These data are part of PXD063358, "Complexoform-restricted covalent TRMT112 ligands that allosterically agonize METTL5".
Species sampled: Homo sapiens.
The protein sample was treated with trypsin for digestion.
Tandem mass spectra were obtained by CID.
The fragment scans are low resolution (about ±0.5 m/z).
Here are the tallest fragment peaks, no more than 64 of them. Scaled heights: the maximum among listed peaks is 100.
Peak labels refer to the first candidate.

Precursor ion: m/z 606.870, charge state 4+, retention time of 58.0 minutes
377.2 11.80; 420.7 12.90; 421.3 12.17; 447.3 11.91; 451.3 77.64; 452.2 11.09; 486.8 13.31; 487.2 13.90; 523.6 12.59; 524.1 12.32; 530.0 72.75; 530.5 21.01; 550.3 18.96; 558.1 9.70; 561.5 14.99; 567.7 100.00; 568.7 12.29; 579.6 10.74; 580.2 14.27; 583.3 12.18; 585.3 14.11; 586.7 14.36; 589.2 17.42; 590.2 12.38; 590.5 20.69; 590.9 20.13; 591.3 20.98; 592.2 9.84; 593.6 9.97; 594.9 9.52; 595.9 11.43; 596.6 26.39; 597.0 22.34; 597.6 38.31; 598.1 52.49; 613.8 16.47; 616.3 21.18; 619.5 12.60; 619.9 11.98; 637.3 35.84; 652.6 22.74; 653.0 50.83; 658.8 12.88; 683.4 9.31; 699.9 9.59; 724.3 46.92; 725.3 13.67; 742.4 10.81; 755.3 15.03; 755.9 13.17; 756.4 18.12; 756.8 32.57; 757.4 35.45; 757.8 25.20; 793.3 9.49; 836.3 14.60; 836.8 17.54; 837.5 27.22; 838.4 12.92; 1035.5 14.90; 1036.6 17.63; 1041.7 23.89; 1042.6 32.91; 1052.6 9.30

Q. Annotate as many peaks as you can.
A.
451.3	y(1)
550.3	y(2)
637.3	y(3)
724.3	y(4)
837.5	y(5)
699.9	y(7)^2+
757.4	y(8)^2+
836.3	y(10)^2+
616.3	b(3)
377.2	b(4)^2+
420.7	b(5)^2+
530.0	b(9)^3+
567.7	b(10)^3+
452.2	y(1) isotope
725.3	y(4) isotope
838.4	y(5) isotope

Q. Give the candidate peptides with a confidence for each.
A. (tmtpro)-VVLHSADK(tmtpro)ELSSVK(tmtpro) [99%]

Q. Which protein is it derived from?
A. Kinesin-like protein KIF15 (KIF15, Q9NS87), residues 805 to 818.

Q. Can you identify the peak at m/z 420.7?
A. The peak at m/z 420.7 is b(5)^2+: the first 5 residues (VVLHS), charge 2+.